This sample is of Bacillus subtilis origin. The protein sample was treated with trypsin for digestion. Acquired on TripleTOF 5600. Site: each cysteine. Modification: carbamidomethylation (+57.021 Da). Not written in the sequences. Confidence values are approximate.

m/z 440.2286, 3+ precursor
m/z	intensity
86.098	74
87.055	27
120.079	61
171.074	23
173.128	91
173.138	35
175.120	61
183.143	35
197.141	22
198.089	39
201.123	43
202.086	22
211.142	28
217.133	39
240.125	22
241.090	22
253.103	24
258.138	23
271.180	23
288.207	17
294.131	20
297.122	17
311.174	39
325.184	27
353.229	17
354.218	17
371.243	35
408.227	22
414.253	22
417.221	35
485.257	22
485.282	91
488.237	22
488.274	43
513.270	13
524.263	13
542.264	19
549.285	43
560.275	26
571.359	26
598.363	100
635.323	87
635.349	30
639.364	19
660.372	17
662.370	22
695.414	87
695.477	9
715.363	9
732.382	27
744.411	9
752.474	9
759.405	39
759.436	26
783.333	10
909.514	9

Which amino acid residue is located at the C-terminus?
It is arginine (R).

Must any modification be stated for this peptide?
Yes. Modification(s): oxidation on M10.

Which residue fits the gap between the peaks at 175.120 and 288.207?
Gap of 113.087 observed, consistent with residue mass 113.084 for leucine or isoleucine (L/I).

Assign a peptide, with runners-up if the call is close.
SLGSNTPINM(+15.99)IR (0.99)

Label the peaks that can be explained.
y1+ 175.120
y2+ 288.207
y4+ 549.285
y5+ 662.370
y6+ 759.405
b2+ 201.123
b6+ 560.275
y2-NH3+ 271.180
y3-CH4SO+ 371.243
b6-H2O+ 542.264
a2+ 173.128
imm. L/I 86.098
imm. N 87.055